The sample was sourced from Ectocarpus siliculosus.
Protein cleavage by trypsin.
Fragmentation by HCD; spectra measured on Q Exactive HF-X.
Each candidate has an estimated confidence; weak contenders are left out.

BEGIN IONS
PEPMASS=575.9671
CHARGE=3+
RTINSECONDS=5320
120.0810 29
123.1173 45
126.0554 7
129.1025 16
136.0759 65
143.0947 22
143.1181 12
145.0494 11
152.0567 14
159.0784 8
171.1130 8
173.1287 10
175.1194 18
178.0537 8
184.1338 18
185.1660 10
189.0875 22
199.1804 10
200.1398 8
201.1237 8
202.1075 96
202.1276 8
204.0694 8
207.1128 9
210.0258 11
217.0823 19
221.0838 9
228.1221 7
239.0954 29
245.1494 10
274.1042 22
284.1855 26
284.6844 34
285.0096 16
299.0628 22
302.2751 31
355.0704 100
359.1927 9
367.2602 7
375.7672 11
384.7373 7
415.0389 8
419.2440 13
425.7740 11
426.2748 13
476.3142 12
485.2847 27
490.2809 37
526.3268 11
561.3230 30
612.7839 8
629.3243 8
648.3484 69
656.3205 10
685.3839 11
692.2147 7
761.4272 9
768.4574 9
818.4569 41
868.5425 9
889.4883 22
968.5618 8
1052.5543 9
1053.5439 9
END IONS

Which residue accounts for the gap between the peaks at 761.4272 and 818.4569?
The spacing of 57.0297 matches glycine (G), whose residue mass is 57.0215.

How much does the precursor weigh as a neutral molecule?
It is 1724.879 Da, since (m/z − 1.00728) × 3 gives that value.

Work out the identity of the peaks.
y1 (175.12); y3 (419.24); y4 (490.28); y5 (561.32); y6 (648.35); y7 (761.43); y8 (818.46); y9 (889.49); y10 (1052.55); b2 (217.08); b3 (274.10); b7-H2O (656.32); a2 (189.09); Imm-Y (136.08)

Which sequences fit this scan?
SEGISSIYAGLSAAIMR, high, 99%